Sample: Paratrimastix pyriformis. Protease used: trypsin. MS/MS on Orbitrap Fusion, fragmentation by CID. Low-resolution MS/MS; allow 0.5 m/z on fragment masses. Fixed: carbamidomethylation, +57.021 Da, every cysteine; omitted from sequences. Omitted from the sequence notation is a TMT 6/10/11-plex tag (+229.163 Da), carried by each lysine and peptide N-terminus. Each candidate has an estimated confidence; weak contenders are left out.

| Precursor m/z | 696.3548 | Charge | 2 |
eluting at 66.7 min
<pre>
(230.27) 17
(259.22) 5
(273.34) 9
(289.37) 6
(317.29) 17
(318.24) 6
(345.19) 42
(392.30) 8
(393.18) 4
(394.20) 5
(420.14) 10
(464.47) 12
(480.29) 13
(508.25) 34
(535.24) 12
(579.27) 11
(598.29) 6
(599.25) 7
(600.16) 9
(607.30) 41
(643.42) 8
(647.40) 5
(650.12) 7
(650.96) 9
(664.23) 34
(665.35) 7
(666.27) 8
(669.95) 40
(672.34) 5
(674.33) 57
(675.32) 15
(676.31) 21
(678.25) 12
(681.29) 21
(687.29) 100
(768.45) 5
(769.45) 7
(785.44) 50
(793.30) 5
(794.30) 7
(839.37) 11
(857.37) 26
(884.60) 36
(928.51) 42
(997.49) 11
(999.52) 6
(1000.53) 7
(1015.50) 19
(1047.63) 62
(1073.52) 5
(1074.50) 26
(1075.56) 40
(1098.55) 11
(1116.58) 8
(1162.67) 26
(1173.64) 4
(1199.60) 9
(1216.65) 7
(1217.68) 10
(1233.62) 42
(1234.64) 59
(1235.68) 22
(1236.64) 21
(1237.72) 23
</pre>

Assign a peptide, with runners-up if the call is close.
DYVSYASTTR
Est. probability: 0.99

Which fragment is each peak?
  317.29 a1
  345.19 b1
  480.29 a2
  508.25 b2
  535.24 y5
  579.27 a3
  607.30 b3
  666.27 a4
  676.31 b4-H2O
  681.29 y6-NH3
  687.29 parent-H2O^2+
  768.45 y7-NH3
  785.44 y7
  839.37 b5-H2O
  857.37 b5
  884.60 y8
  928.51 b6
  997.49 b7-H2O
  1015.50 b7
  1047.63 y9
  1098.55 b8-H2O
  1116.58 b8
  1199.60 b9-H2O
  1217.68 b9

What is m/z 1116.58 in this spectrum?
m/z 1116.58 is identified as b8, representing the first 8 residues (DYVSYAST), charge 1+.

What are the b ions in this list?
b1, b2, b3, b5, b6, b7, b8 and b9.

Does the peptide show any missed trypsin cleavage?
Missed cleavages: none.

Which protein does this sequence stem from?
Zymogen granule membrane glycoprotein (PAPYR_1452, A0ABQ8UT05), residues 815 to 824.